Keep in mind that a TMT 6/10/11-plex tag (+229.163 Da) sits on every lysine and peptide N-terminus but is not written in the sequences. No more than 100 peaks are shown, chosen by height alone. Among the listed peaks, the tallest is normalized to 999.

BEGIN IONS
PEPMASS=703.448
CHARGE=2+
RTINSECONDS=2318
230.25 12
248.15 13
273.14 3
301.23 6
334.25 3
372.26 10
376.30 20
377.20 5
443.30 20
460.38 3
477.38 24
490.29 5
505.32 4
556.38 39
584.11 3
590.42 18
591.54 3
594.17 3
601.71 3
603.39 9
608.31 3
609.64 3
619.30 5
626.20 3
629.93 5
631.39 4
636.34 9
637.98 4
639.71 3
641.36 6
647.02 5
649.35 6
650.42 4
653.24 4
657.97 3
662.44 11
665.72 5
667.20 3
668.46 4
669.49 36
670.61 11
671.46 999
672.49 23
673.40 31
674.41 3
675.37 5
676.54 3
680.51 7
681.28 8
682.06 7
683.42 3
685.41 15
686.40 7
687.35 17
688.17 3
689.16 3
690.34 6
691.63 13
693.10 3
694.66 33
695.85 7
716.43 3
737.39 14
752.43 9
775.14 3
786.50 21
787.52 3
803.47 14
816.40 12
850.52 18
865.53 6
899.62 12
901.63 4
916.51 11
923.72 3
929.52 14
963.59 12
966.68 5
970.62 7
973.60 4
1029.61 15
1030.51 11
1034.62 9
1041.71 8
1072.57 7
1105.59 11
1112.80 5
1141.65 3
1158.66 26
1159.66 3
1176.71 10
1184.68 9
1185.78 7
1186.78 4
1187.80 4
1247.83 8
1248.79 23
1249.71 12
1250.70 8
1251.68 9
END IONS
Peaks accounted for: 443.30 b3; 477.38 y2; 556.38 b4; 669.49 b5; 670.61 b5+i; 694.66 prec-H2O^2
Candidate peptides: {"AAALLM[Oxidation]LTK": 0.90}
Modified residues: oxidation on M6
Elemental formula: C58[13C]8H118N12[15N]2O16S
Cleavages seen: 4 of 8
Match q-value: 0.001
Source protein: Cyclin-D1-binding protein 1 (CCNDBP1, O95273)
Position in protein: 171-179
Organism: Homo sapiens
Precursor neutral mass: 1404.881 Da
Stretches of unproven order: A1-A3, M6-L7, T8-K9

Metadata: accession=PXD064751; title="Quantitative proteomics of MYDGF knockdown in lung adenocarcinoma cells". Species: Homo sapiens. Protein cleavage by trypsin. The instrument was Orbitrap Fusion Lumos, and the fragmentation method was CID. Fragment m/z values are accurate only to about 0.5.